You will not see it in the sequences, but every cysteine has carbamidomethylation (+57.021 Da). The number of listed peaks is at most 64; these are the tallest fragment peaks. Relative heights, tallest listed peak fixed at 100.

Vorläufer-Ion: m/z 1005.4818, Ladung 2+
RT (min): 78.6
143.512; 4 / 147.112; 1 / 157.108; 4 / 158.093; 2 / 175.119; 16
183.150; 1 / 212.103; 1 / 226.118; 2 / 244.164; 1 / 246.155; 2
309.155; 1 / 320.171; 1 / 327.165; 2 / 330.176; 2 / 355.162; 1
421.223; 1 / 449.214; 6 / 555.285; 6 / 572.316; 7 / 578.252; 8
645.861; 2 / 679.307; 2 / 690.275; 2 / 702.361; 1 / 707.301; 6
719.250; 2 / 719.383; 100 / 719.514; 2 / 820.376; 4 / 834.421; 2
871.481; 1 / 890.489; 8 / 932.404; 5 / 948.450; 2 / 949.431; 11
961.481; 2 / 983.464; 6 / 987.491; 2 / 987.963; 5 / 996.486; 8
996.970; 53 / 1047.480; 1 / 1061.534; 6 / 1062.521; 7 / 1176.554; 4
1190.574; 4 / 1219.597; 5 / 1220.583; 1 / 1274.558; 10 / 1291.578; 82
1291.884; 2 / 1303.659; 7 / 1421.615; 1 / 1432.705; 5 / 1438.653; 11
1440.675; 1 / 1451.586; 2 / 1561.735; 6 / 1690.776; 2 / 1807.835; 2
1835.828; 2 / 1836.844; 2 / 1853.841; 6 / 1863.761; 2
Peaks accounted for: 157.108 y1-18; 158.093 y1-17; 175.119 y1; 226.118 internal PQ; 246.155 y2; 309.155 internal PQT-18; 320.171 b2; 327.165 internal PQT; 330.176 y3-17; 421.223 a3; 449.214 b3; 555.285 y5-17; 572.316 y5; 578.252 b4; 679.307 a5; 690.275 b5-17; 702.361 y6-17; 707.301 b5; 719.383 y6; 820.376 b6; 834.421 y7; 932.404 b7-17; 948.450 y8; 949.431 b7; 996.486 precursor-18^2; 996.970 precursor-17^2; 1061.534 y9; 1062.521 b8; 1176.554 b9; 1190.574 y10; 1274.558 b10-17; 1291.578 b10; 1303.659 y11; 1421.615 b11-17; 1432.705 y12; 1438.653 b11; 1561.735 y13; 1690.776 y14; 1807.835 a15; 1835.828 b15; 1836.844 y15-17; 1853.841 y15
Match: RYEEELEINDFPQTAR (confident)
Modifications: none | Calculated monoisotopic mass: 2008.9490 Da | Explained intensity: 88% | Backbone bonds with an ion: 13 of 15 | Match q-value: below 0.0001 | Source protein: Probable ATP-dependent RNA helicase DDX46 (Ddx46, Q569Z5) | Protein positions: 932-947 | Neutral mass: 2008.949 Da | Residues whose order the peaks leave open: P12-T14

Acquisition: Species: Mus musculus. The proteins underwent trypsin digestion. Fragmentation type: HCD.